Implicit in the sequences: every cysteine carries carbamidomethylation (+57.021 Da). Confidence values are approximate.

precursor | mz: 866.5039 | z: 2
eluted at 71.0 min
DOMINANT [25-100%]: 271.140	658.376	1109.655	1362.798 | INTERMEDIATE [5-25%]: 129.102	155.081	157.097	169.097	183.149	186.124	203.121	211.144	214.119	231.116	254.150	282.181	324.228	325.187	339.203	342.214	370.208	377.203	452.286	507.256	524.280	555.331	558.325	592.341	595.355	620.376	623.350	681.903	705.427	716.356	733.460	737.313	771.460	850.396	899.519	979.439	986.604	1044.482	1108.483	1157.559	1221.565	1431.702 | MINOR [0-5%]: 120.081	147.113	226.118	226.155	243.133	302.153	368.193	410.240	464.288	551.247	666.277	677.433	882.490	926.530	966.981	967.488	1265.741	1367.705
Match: GVNVPGVPIQLPAITEK
Confidence in the match: 99%
Molecular formula: C79H134N20O23; Calculated mass: 1730.9931 Da; Error: +0.1 ppm; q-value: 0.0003; Precursor neutral mass: 1730.993 Da; Order taken from the database: G1-V2, P8-I9, P12-I14, T15-E16
Labelled peaks: 147.113 y1 +K, 377.203 y3 +TE, 658.376 y6 +PAI, 771.460 y7 +L, 899.519 y8 +Q, 1109.655 y10 +PI, 555.331 y10²⁺, 1265.741 y12 +GV, 1362.798 y13 +P, 681.903 y13²⁺, 157.097 b2 +GV, 271.140 b3 +N, 370.208 b4 +V, 524.280 b6 +PG, 623.350 b7 +V, 882.490 y8-NH3, 507.256 b6-NH3, 129.102 a2, 342.214 a4, 595.355 a7, 155.081 int. PG, 169.097 int. PA, 183.149 int. PI-CO, 186.124 int. VN-CO, 211.144 int. PI, 214.119 int. VN, 254.150 int. VPG, 282.181 int. LPA, 339.203 int. PIQ, 368.193 int. NVPG, 410.240 int. VNVP, 452.286 int. PIQL, 464.288 int. PGVPI, 592.341 int. PGVPIQ, 620.376 int. PIQLPA
Looks chimeric with: MVAPIIEELADEM(+15.99)AGK [z=2] - 231.116 b2, 302.153 b3, 551.247 y5, 666.277 y6, 737.313 y7, 850.396 y8, 979.439 y9, 1108.483 y10, 1221.565 y11, 1431.702 y13

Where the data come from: Proteins were subjected to digestion with trypsin. Precursors were fragmented using HCD; instrument: Orbitrap Exploris 480.